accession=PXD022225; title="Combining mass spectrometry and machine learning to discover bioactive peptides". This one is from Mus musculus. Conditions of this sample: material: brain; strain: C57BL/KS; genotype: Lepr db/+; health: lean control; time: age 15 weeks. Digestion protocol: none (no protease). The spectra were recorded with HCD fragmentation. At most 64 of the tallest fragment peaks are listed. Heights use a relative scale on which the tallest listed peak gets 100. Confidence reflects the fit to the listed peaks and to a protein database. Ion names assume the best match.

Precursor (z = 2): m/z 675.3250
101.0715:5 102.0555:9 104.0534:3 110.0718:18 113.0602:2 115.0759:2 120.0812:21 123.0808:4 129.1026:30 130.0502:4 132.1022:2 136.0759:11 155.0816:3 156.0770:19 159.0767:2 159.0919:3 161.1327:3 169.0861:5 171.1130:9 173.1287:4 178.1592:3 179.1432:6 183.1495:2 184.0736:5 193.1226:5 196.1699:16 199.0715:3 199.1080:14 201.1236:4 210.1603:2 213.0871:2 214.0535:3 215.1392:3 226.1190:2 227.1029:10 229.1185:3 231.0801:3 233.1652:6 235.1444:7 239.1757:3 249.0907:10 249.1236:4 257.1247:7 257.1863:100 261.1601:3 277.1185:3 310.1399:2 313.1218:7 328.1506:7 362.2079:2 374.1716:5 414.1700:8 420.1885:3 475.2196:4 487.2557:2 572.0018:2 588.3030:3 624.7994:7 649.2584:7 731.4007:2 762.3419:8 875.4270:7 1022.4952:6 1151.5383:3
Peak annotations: 156.0770 y1, 257.1247 y2, 420.1885 y3, 649.2584 y5, 762.3419 y6, 875.4270 y7, 1022.4952 y8, 1151.5383 y9, 624.7994 y10++, 199.1080 b2, 328.1506 b3, 475.2196 b4, 588.3030 b5, 310.1399 b3-H2O, 171.1130 a2, 374.1716 int PEF, 487.2557 int PEFL, 102.0555 immonium E, 110.0718 immonium H, 120.0812 immonium F, 136.0759 immonium Y
Hits:
1. TPEFLINDYTH | 0.99
Modified residues: none; Elemental formula: C62H88N14O20; Precursor mass error: +4.1 ppm; Intensity explained: 36%; Cleavages seen: 9 of 10; From protein: Calcium-transporting ATPase (Atp2b3, Q0VF55); Protein positions: 1144-1154; Species: Mus musculus